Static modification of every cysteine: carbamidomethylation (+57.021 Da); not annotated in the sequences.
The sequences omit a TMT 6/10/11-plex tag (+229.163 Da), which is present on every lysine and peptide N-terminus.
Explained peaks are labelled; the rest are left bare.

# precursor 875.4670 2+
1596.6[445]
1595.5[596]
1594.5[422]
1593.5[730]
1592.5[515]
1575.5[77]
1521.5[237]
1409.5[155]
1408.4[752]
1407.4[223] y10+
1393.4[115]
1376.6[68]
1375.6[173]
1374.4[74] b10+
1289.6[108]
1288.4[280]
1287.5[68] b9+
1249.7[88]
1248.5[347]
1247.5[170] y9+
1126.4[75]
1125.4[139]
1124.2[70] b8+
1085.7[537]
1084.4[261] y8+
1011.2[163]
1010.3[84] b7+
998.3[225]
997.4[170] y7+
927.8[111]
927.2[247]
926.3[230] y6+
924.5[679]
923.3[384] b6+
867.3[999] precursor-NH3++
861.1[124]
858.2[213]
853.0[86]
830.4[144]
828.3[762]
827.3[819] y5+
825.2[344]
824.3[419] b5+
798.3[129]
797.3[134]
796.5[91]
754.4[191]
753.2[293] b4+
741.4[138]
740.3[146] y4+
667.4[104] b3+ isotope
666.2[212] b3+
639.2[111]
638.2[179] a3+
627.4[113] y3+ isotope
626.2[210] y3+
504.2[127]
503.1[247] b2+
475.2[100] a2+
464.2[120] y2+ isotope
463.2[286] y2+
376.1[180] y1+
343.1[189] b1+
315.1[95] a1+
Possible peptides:
* LCYSAVSNYSK	high
Modifications: only the fixed ones
Intensity explained: 39%
Backbone bonds with an ion: 10 of 10
From protein: Clathrin heavy chain (CHC1, P22137)
Organism: Saccharomyces cerevisiae
Observed mass: 1748.919 Da
Order not fixed by the main ion series: none

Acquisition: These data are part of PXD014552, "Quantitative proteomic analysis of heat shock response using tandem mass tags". Biological source: Saccharomyces cerevisiae. Reduction (TCEP), alkylation (iodoacetamide), chloroform-methanol cleanup, trypsin digestion, Sep-Pak desalting, TMT 2-plex labelling, basic-pH C18 fractionation into super-fractions, nano-LC C18 on Orbitrap Fusion/Lumos with CID MS2 ion trap and SPS-HCD MS3 (multinotch). Fragment tolerance: 0.5 m/z.